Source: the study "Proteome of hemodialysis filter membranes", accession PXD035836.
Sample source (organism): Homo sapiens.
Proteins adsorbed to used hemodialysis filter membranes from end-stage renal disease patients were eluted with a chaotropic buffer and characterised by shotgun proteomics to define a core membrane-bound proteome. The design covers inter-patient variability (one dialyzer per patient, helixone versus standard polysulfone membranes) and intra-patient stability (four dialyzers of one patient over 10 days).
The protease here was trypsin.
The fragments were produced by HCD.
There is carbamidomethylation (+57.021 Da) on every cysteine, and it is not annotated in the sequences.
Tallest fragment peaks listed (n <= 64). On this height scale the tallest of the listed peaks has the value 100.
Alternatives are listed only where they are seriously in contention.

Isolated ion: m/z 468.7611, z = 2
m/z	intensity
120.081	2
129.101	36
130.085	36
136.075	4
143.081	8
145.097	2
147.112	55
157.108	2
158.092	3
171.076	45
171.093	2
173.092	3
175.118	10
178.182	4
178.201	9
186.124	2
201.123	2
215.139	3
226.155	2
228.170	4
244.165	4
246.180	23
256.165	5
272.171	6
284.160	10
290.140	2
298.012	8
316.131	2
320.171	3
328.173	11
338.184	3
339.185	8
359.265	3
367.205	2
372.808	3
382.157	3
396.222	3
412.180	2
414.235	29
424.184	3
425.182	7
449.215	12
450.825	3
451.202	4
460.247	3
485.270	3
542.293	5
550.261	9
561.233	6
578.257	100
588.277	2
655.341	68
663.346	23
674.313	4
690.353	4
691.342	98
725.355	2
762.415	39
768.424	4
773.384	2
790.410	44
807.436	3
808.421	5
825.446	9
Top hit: RYEEIVK
Conf.: 0.99
Lower-ranked matches: none in contention
PTMs: none | Formula: C42H69N11O13 | Explained intensity: 61% | Backbone bonds with an ion: 5 of 6 | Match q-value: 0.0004 | Neutral mass: 935.508 Da | Stretches of unproven order: R1-Y2
Marked peaks: 129.10 y1-H2O, 130.09 y1-NH3, 136.08 immonium Y, 147.11 y1, 228.17 y2-H2O, 246.18 y2, 320.17 b2, 359.27 y3, 449.22 b3, 460.25 prec-NH3^2, 550.26 a4, 561.23 b4-NH3, 578.26 b4, 663.35 a5, 674.31 b5-NH3, 691.34 b5, 762.42 a6, 773.38 b6-NH3, 790.41 b6